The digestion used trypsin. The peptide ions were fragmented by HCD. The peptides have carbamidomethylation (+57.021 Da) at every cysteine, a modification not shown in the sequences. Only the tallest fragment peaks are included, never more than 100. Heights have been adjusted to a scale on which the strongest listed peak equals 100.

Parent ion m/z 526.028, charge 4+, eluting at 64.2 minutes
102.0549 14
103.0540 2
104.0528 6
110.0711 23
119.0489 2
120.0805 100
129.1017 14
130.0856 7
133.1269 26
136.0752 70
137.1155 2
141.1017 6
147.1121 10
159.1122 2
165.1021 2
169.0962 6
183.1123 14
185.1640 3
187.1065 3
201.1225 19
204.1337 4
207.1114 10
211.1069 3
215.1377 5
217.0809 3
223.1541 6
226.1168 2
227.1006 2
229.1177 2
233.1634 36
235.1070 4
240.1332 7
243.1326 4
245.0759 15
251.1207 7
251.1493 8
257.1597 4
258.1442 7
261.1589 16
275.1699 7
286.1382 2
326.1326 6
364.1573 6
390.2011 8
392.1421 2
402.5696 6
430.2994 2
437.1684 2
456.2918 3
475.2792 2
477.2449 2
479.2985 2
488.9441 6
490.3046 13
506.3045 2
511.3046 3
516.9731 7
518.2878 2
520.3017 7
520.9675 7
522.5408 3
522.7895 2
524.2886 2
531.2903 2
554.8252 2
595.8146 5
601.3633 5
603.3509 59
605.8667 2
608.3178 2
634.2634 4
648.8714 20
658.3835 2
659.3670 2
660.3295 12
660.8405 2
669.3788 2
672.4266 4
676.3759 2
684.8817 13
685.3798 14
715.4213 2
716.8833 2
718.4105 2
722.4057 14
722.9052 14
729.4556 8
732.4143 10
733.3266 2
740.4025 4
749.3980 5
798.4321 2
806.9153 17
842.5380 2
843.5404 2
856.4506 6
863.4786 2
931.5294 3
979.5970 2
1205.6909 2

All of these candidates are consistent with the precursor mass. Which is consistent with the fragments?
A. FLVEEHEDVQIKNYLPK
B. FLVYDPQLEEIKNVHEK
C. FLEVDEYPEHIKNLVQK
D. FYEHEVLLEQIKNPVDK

C. The counts of b and y ions that match are 3 for A, 3 for B, 17 for C and 2 for D.

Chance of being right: 99%
What each peak is:
102.0549,immonium E
110.0711,immonium H
120.0805,immonium F
129.1017,y1-H2O
130.0856,y1-NH3
136.0752,immonium Y
147.1121,y1
201.1225,internal EV-CO
211.1069,internal EV-H2O
215.1377,internal LE-CO
217.0809,internal DE-CO
223.1541,internal HI-CO
227.1006,internal PE
229.1177,internal EV
233.1634,a2
243.1326,internal LE
245.0759,internal DE
251.1493,internal HI
257.1597,y2-H2O
258.1442,y2-NH3
261.1589,b2
275.1699,y2
364.1573,internal PEH
390.2011,b3
402.5696,y10^3
477.2449,internal PEHI
490.3046,y8^2
554.8252,y9^2
601.3633,y5
603.3509,y10^2
676.3759,y11-NH3^2
684.8817,y11^2
685.3798,y11^2 isotope
729.4556,y6
740.4025,y12-H2O^2
749.3980,y12^2
806.9153,y13^2
842.5380,y7
843.5404,y7 isotope
856.4506,y14^2
979.5970,y8
1205.6909,y10